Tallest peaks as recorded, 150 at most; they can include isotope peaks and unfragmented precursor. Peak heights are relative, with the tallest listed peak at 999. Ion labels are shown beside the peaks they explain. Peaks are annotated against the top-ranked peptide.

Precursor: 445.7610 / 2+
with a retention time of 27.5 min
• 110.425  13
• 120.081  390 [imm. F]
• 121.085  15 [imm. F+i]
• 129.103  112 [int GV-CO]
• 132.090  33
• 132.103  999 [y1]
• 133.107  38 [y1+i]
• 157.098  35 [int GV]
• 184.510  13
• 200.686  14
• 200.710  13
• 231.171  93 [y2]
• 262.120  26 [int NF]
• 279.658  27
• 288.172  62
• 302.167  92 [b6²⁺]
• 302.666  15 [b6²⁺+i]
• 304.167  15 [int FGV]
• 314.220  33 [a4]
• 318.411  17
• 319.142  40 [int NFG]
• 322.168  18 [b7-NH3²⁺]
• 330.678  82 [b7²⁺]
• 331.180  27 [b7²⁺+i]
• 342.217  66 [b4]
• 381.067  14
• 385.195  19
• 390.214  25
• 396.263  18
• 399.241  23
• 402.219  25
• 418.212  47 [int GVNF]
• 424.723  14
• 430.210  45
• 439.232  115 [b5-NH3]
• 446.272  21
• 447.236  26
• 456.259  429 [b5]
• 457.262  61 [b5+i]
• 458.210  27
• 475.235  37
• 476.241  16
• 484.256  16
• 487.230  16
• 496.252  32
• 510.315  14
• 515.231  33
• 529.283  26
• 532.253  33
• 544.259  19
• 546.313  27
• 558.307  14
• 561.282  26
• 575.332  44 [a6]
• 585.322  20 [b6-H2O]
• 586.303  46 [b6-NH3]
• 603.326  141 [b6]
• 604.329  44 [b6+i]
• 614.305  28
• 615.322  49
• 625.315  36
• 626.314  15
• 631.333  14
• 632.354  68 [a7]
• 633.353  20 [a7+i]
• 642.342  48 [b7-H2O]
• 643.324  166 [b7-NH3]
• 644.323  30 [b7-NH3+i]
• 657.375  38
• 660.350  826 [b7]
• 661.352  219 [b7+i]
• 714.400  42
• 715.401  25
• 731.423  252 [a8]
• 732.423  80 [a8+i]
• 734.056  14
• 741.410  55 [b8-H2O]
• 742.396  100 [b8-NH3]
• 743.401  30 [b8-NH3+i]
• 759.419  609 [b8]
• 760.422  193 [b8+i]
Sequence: KGGVNFGVI - 99%
Molecular formula: C41H67N11O11
Calculated mass: 889.5022 Da
Precursor mass error: +5.9 ppm
Backbone bonds with an ion: 5 of 8
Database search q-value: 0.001
Source protein: Fe-S oxidoreductase (SAMN02745219_03061, A0A1M6L5A7)
Observed mass: 889.507 Da
Specificity: one end was not made by the enzyme

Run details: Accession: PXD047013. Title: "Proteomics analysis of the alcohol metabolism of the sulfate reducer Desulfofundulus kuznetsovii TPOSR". The sample was sourced from Desulfofundulus sp. TPOSR. Cell pellets sonicated in Tris-HCl, reduced (DTT), denatured (urea), alkylated (acrylamide), protein aggregation capture on magnetic beads, trypsin digestion, C8 cleanup; nanoLC C18 50 min gradient, Orbitrap Exploris 480 MS/MS, label-free quantification. Recorded for this sample: strain: TPOSR (DSM 110707); genome: GCF_011393055.1; material: cells; time: mid-exponential phase. Digested with trypsin. The peptide ions were fragmented by HCD; the mass spectrometer was Orbitrap Exploris 480.